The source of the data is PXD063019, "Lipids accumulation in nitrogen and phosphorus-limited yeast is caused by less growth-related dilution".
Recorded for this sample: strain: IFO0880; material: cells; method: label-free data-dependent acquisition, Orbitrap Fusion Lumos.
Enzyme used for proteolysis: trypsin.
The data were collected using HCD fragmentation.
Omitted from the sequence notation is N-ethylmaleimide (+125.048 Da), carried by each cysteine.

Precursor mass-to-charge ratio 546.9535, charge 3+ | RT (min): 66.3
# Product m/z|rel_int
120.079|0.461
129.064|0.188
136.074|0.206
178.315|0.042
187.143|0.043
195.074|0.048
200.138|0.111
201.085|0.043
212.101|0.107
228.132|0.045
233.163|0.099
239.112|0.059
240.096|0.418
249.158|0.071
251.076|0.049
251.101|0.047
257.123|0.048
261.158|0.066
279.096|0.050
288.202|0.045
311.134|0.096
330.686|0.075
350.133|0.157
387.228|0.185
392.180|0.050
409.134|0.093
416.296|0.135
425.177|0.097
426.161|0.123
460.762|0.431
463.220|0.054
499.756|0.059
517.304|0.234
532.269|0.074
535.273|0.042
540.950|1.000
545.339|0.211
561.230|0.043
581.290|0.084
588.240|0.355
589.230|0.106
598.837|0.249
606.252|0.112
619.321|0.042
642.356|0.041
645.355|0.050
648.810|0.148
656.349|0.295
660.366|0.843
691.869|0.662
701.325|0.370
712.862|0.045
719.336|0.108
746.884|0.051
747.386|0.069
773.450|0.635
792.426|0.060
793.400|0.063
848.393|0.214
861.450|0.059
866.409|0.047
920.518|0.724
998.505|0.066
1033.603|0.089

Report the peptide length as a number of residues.
The peptide is 13 residues long.

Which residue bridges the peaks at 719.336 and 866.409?
Observed 147.073, residue mass 147.068, matched to phenylalanine (F).

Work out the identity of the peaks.
540.950 parent-18^3+, 660.366 y5, 920.518 y7, 691.869 y11^2+, 773.450 y6, 120.079 Imm-F, 460.762 y7^2+, 240.096 b2-17, 701.325 b6-18, 588.240 b5-18, 656.349 y10^2+, 598.837 y9^2+, 517.304 y8^2+, 848.393 b7-18, 545.339 y4, 136.074 Imm-Y, 387.228 y6^2+, 350.133 internal-ADY, 416.296 y3, 426.161 b4-17, 606.252 b5, 200.138 y3-17^2+, 719.336 b6, 589.230 b5-17, 233.163 internal-IF-28, 425.177 b4-18, 311.134 b3-17, 1033.603 y8, 330.686 y5^2+, 747.386 y12-17^2+, 261.158 internal-IF, 239.112 b2-18, 463.220 internal-ADYI, 279.096 internal-DY, 392.180 internal-DYI, 257.123 b2, 251.101 internal-DY-28, 866.409 b7, 642.356 y5-18

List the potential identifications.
{"QQADYIFIDEIRK": "99%"}

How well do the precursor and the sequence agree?
Taking 546.9544 as the calculated m/z, the error equals -1.6 ppm.

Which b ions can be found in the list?
b2, b5, b6 and b7.

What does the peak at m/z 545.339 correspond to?
Ion y4 is the peak at m/z 545.339: the last 4 residues (EIRK), charge 1+.

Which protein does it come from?
GMP synthase [glutamine-hydrolyzing] (AAT19DRAFT_15756, A0A2T0A4T3, Rhodotorula toruloides), residues 459 to 471; it is shared, with other genes numbering 2.